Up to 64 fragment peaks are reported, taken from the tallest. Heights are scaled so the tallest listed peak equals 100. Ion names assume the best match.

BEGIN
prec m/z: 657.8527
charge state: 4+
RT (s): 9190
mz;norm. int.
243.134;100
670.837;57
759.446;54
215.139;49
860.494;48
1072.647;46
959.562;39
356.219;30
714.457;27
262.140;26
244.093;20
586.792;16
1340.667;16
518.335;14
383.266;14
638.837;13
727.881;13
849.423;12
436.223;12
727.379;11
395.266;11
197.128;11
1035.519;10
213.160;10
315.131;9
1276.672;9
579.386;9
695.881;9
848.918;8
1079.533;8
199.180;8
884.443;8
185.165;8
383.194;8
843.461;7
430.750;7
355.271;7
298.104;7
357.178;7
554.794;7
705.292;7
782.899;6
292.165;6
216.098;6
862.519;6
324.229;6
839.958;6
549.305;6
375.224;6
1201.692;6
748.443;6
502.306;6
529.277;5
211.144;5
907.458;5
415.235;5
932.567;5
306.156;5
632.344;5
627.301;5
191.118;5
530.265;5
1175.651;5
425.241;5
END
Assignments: 262.140 = y(2) +DK; 375.224 = y(3) +I; 907.458 = y(8); 1035.519 = y(9) +Q; 586.792 = y(10)^2 +H; 1340.667 = y(12) +PA; 670.837 = y(12)^2; 727.379 = y(13)^2 +L; 848.918 = y(15)^2 +NE; 884.443 = y(16)^2 +A; 292.165 = b(2) +YK; 518.335 = b(4) +LL; 714.457 = b(6) +PV; 932.567 = b(8) +FA; 1175.651 = b(10) +NE; 843.461 = y(8)-CH4SO; 554.794 = y(10)-CH4SO^2; 1276.672 = y(12)-CH4SO; 638.837 = y(12)-CH4SO^2; 782.899 = y(14)-H2O^2; 306.156 = int(PAH); 315.131 = int(ANE); 324.229 = int(LLP); 355.271 = int(KLL); 357.178 = int(NEL); 415.235 = int(PVFA); 529.277 = int(PVFAN); 727.881 = y(13)^2 iso1; 849.423 = y(15)^2 iso1
Best match: YKLLPVFANELPAHQGM(+15.99)QSLIDK
Confidence in the match: near certain, 99%
Mods: oxidation on M17; Formula: C120H190N30O34S; Calculated mass: 2627.3781 Da; Matched intensity: 36%; Protein match: Sulfur oxidation protein SoxB (soxB, Q8KDM5); Organism: Chlorobaculum tepidum; Neutral mass: 2627.382 Da
Probable second peptide in the scan: IEIVTPLIAMSK, 2+, precursor 657.89. Ions: 243.134 = b(2); 356.219 = b(3); 436.223 = y(4); 549.305 = y(5); 759.446 = y(7); 860.494 = y(8); 959.562 = y(9); 1072.647 = y(10); 1201.692 = y(11)

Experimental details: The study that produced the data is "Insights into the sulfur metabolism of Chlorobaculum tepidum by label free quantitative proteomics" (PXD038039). Source organism: Chlorobaculum tepidum TLS. Lysis in S-TRAP buffer, TCEP/IAA, S-TRAP digestion, C18 desalting; nanoLC (C18, 45 min gradient for globules, 180 min for cells) on Orbitrap Fusion Lumos, DDA, HCD. Sample details: material: whole cell lysate; time: 40 hours post incubation. The proteins were cleaved with trypsin. Fragmentation mode: HCD.